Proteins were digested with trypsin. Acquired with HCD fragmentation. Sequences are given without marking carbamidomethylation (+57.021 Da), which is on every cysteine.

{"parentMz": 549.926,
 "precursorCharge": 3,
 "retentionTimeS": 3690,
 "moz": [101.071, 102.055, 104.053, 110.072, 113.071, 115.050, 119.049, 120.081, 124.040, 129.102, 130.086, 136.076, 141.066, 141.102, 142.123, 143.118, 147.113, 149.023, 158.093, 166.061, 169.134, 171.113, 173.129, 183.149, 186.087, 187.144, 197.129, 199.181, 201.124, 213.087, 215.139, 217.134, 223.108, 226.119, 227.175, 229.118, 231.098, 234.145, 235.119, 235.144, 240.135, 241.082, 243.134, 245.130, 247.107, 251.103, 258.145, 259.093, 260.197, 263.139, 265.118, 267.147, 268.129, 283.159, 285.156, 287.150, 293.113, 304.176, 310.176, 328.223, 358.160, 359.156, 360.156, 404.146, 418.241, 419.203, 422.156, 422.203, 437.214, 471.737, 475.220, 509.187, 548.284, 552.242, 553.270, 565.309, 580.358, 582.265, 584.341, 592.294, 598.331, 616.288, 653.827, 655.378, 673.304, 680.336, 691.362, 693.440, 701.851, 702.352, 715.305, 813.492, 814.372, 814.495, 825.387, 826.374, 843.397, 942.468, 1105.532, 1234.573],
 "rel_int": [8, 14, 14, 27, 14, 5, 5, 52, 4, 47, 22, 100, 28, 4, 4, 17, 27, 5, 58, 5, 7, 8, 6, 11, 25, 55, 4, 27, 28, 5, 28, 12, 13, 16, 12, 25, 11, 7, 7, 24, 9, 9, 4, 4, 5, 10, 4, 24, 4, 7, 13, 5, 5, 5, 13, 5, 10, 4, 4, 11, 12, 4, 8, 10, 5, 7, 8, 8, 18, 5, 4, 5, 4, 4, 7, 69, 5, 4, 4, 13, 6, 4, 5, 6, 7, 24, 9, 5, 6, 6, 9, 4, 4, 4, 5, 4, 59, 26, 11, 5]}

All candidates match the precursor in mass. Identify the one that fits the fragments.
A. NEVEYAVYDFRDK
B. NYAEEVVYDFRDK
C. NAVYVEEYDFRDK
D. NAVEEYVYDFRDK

Option D: NAVEEYVYDFRDK. Matched ions (b and y): 9 for A, 9 for B, 9 for C and 14 for D.

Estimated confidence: 99%
Interpreted peaks:
mz,ion
136.076,imm. Y
565.309,y4+
843.397,y6+
158.093,a2+
120.081,imm. F
129.102,y1-H2O+
201.124,internal VE-CO
147.113,y1+
942.468,y7+
229.118,internal VE
186.087,b2+
680.336,y5+
235.144,internal YV-CO
259.093,internal EE
130.086,y1-NH3+
143.118,internal AV-CO
102.055,imm. E
265.118,internal EY-CO
285.156,b3+
358.160,internal VEE
231.098,internal EE-CO
1105.532,y8+
293.113,internal EY
404.146,internal EEY-H2O
241.082,internal EE-H2O
422.203,y6++
422.156,internal EEY
171.113,internal AV
263.139,internal YV
419.203,internal DFR
553.270,y8++
673.304,y10-H2O++
267.147,b3-H2O+
825.387,y6-H2O+
418.241,y3+
1234.573,y9+
268.129,b3-NH3+
471.737,y7++
283.159,y4++
304.176,internal FR
548.284,y4-NH3+
826.374,y6-NH3+
582.265,internal YDFR